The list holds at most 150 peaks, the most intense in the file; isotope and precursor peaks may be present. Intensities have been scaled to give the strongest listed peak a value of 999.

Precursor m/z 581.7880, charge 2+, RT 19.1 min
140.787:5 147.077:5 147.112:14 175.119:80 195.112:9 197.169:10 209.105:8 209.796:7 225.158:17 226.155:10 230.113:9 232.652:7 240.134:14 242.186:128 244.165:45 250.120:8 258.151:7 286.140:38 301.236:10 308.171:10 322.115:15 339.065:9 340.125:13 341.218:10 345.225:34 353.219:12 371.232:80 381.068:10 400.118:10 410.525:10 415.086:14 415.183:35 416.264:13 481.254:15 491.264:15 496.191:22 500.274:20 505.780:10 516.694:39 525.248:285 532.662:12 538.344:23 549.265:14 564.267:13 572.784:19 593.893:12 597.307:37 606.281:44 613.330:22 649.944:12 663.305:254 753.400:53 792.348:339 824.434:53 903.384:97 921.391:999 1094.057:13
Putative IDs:
1. LKEEGGGSTER (confidence 99%)
Mods: none
Calculated monoisotopic mass: 1161.5626 Da
Cleavages seen: 7 of 10
Order not shown by the fragments: G7-E10
Annotation:
* 175.119 = y1+
* 549.265 = y5+
* 606.281 = y6+
* 663.305 = y7+
* 792.348 = y8+
* 921.391 = y9+
* 525.248 = y10++
* 242.186 = b2+
* 371.232 = b3+
* 500.274 = b4+
* 903.384 = y9-H2O+
* 225.158 = b2-NH3+
* 353.219 = b3-H2O+
* 572.784 = p-H2O++

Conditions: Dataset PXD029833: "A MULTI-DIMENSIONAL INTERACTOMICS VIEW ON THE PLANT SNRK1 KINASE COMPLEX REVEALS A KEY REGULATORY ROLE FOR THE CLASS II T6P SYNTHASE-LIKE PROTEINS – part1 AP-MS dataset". Biological source: Arabidopsis thaliana. enzyme=trypsin.